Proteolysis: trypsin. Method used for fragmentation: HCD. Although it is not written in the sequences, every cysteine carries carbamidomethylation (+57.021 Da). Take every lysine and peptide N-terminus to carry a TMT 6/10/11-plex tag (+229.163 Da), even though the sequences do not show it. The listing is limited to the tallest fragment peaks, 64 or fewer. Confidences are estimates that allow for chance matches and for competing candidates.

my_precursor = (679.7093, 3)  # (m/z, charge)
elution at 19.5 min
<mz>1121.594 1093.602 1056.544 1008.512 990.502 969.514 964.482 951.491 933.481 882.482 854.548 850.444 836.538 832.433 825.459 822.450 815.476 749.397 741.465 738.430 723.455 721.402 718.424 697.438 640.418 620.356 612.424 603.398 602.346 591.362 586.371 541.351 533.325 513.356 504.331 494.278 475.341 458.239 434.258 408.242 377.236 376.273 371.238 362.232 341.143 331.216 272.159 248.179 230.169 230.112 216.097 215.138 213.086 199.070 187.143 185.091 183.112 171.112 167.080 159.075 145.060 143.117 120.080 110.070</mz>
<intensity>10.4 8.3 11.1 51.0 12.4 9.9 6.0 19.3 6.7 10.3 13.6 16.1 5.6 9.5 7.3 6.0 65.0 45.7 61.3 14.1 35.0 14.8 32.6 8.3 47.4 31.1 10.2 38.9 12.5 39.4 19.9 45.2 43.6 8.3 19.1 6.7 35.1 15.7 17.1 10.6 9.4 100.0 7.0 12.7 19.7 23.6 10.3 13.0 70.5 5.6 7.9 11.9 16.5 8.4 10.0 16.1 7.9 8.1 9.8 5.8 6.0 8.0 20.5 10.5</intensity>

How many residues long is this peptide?
It has 15 residues.

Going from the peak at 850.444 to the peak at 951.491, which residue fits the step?
A difference of 101.047 is observed; it matches threonine (T), residue mass 101.048.

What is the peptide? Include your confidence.
- FGVSETTGLTPDQVK (almost certain)

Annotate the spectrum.
120.080 is imm. F | 143.117 is int GL-CO | 159.075 is int TG | 171.112 is int GL | 185.091 is int PD-CO | 187.143 is int LT-CO | 213.086 is int PD | 215.138 is int LT | 230.169 is whole tag | 272.159 is int TGL | 341.143 is int PDQ | 376.273 is y1 | 377.236 is b1 | 408.242 is y5^2 | 434.258 is b2 | 475.341 is y2 | 533.325 is b3 | 586.371 is y3-NH3 | 602.346 is b4-H2O | 603.398 is y3 | 620.356 is b4 | 718.424 is y4 | 721.402 is a5 | 749.397 is b5 | 815.476 is y5 | 822.450 is a6 | 832.433 is b6-H2O | 850.444 is b6 | 933.481 is b7-H2O | 951.491 is b7 | 990.502 is b8-H2O | 1008.512 is b8 | 1093.602 is a9 | 1121.594 is b9